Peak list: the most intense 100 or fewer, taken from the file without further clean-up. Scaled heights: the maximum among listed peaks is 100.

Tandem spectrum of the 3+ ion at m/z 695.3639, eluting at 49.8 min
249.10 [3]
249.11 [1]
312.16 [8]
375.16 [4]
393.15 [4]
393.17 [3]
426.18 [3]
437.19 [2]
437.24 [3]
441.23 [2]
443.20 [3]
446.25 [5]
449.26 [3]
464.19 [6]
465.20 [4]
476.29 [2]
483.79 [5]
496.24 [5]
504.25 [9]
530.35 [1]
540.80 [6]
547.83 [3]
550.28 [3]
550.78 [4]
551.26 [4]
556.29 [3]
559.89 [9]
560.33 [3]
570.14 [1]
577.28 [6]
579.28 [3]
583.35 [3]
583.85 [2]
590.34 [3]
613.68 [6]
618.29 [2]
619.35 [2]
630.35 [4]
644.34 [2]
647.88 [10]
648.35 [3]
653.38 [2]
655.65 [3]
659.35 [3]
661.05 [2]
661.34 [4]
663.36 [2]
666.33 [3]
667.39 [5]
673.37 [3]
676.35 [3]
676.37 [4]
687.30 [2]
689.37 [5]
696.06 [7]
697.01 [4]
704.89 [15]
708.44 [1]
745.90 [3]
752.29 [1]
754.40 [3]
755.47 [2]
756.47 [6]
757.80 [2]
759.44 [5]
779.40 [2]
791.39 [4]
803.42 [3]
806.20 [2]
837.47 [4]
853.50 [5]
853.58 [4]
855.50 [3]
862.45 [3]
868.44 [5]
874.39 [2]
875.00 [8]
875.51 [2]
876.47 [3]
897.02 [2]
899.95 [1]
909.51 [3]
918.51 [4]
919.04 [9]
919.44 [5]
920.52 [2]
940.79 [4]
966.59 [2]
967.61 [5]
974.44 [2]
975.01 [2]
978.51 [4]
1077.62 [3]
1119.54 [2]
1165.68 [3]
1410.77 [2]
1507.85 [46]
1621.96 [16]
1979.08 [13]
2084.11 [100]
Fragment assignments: b2+ = 249.10 | b4+ = 393.15 | b5+ = 464.19 | y8++ = 483.79 | y9++ = 547.83 | b11-NH3++ = 551.26 | b6+ = 577.28 | y10++ = 583.35 | y10++ 13C = 583.85 | a7+ = 648.35 | y5+ = 667.39 | b7+ = 676.35 | parent-H2O+++ = 689.37 | y12++ = 704.89 | y13-NH3++ = 745.90 | b8+ = 791.39 | y15-H2O++ = 837.47 | y7+ = 853.50 | y16++ = 875.00 | y16++ 13C = 875.51 | y17-H2O++ = 909.51 | y17++ = 918.51 | b9+ = 919.44 | y8+ = 966.59 | y18-NH3++ = 978.51 | y9-NH3+ = 1077.62 | y10+ = 1165.68 | y13+ = 1507.85 | parent+ = 2084.11
Likeliest peptide: (pyro)-QHSGALVDQAQLVSHELIR, 0.99
Chemical formula: C90H146N28O29
Calculated monoisotopic mass: 2083.0811 Da
Cleavages seen: 12 of 18
Measured neutral mass: 2083.070 Da
Stretches of unproven order: Q1-H2, V13-S14, H15-R19

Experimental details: The sample derives from Arabidopsis thaliana. Digestion: trypsin. Acquired on timsTOF Pro with CID.